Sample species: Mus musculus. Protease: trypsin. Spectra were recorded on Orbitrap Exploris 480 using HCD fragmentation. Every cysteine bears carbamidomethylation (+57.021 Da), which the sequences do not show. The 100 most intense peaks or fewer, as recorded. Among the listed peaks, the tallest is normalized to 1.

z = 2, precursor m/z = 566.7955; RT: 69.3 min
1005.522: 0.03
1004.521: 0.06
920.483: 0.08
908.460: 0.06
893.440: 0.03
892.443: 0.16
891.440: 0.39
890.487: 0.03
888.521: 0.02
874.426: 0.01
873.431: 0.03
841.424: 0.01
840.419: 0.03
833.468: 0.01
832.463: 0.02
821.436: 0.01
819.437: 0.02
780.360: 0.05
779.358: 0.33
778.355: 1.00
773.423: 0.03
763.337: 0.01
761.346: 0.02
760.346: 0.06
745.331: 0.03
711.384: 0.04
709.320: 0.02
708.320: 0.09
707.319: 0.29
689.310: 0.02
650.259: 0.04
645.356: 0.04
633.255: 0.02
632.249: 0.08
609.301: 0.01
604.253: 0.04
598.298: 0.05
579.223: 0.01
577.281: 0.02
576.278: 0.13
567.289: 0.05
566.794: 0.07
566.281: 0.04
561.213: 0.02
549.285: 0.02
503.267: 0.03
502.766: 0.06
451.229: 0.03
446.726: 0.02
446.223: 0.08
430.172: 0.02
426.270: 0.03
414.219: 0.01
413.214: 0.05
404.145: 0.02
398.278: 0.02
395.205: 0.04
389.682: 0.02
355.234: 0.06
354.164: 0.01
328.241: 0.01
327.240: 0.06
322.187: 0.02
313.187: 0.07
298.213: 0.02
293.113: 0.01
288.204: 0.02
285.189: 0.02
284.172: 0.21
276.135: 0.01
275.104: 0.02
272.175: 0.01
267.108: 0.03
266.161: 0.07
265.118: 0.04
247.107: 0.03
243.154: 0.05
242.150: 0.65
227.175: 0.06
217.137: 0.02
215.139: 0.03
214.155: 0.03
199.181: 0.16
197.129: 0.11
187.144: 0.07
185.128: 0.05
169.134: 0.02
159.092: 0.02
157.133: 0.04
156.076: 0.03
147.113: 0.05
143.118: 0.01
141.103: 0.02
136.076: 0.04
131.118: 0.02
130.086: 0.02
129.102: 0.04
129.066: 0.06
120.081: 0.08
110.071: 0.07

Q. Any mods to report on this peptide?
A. No reportable modification.

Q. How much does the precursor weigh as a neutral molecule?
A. 1131.576 Da, from (m/z − 1.00728) × 2.

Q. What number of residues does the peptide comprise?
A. Residues: 10.

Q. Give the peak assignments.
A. y1 +K (147.113); y2 +H (284.172); y3 +E (413.214); y4 +Y (576.278); y5 +M (707.319); y5²⁺ (354.164); y6 +A (778.355); y6²⁺ (389.682); y7 +I (891.440); y7²⁺ (446.223); y8 +L (1004.521); y8²⁺ (502.766); b2 +GA (129.066); b3 +L (242.150); b4 +I (355.234); b5 +A (426.270); y1-H2O (129.102); y1-NH3 (130.086); y2-H2O (266.161); y3-H2O (395.205); y5-H2O (689.310); y6-H2O (760.346); y7-H2O (873.431); a3 (214.155); a4 (327.240); a5 (398.278); precursor²⁺ (566.794); int(AL-CO) (157.133); int(AL) (185.128); int(LI-CO) (199.181); int(LI) (227.175); int(YE-CO) (265.118); int(EH) (267.108); int(YE-H2O) (275.104); int(YE) (293.113); int(ALI) (298.213); int(YEH) (430.172); int(MYEH) (561.213); imm H (110.071); imm Y (136.076); b3 M+1 (243.154); a4 M+1 (328.241); y3 M+1 (414.219); y7²⁺ M+1 (446.726); y8²⁺ M+1 (503.267); y4 M+1 (577.281); y5 M+1 (708.320); y5 M+2 (709.320); y6-H2O M+1 (761.346); y6 M+1 (779.358); y6 M+2 (780.360); y7 M+1 (892.443); y7 M+2 (893.440); y8 M+1 (1005.522)

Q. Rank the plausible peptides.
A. GALIAMYEHK (confident, 99%)